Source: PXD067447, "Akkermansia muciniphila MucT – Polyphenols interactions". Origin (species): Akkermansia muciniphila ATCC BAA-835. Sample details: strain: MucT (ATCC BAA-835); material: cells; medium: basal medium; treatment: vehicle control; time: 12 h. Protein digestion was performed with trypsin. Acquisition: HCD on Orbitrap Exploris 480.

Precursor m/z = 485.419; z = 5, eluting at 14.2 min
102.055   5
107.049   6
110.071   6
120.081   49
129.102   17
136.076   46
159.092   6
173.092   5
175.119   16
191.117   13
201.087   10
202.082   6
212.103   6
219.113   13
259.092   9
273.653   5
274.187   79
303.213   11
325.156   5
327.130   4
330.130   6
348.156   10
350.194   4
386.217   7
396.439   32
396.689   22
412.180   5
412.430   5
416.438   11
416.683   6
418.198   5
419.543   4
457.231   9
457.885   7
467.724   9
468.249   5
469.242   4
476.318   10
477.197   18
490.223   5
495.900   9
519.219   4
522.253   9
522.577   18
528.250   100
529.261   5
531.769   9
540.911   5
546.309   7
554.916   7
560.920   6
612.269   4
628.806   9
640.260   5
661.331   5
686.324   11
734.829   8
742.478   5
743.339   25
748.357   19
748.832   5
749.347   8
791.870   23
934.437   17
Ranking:
- FAEEYSNPNDGHKWSDNEKR (99%)
Molecular formula: C104H147N31O37
From protein: Sulfatase (Amuc_1755, B2UML7)
Position in protein: 303-322
Measured neutral mass: 2422.059 Da
Residues whose order the peaks leave open: F1-A2, S6-N7, G11-H12, N17-E18
Assignments: y13 3+ 528.250 | F immonium 120.081 | Y immonium 136.076 | y12 2+ 743.339 | y13 2+ 791.870 | y6 748.357 | b4 477.197 | y7 934.437 | y1 175.119 | a2 191.117 | b2 219.113 | y11 2+ 686.324 | y2 303.213 | b3 348.156 | internal AE 201.087 | y10 2+ 628.806 | y12 3+ 495.900 | y8 2+ 531.769 | internal EE 259.092 | y7 2+ 467.724 | y12-NH3 2+ 734.829 | y11 3+ 457.885 | internal SN 202.082 | H immonium 110.071 | W immonium 159.092 | internal AEE 330.130 | internal NP 212.103 | b5 640.260 | y4 2+ 273.653 | E immonium 102.055 | internal AE-CO 173.092 | y5 661.331 | y10 3+ 419.543 | a5 612.269 | internal PND 327.130